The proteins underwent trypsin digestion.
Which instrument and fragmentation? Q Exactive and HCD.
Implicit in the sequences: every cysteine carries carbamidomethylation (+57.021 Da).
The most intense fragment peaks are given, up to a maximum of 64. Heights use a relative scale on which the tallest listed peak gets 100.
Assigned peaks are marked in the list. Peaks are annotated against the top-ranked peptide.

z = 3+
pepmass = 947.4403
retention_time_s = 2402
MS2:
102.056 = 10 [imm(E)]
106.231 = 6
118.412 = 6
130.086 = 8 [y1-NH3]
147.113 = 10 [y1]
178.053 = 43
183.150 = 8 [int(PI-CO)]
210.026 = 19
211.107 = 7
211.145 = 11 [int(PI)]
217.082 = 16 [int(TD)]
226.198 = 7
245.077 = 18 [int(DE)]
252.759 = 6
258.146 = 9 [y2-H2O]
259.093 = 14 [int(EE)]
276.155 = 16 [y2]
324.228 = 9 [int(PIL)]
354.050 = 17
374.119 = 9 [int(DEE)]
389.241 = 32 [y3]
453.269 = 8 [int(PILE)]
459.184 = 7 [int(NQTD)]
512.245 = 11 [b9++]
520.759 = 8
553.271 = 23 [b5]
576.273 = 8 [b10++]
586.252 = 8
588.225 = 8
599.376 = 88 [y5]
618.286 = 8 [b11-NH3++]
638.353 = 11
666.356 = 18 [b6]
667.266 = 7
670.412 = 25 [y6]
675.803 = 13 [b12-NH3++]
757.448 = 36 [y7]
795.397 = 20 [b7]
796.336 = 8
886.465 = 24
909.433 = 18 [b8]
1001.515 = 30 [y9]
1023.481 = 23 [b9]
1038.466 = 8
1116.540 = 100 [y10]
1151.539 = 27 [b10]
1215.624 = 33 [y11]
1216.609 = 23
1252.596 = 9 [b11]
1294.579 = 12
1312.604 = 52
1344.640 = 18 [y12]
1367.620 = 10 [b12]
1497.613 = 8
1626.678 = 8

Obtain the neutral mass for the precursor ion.
Taking the proton mass 1.00728 off the m/z and then multiplying by 3 gives 2839.299 Da.

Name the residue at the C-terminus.
Residue: lysine (K).

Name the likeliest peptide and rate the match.
LSNTHIENNQTDEEVDDESAPILEK
Match confidence: 99%
Lower-ranked matches: none

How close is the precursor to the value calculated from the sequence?
The m/z should be 947.4405 in theory, so the error is -0.2 ppm.

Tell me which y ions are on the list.
y1, y2, y3, y5, y6, y7, y9, y10, y11 and y12.

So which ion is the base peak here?
m/z 1116.540 is assigned as y10, that is, the last 10 residues (DDESAPILEK), charge 1+.

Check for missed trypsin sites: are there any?
Missed sites: 0.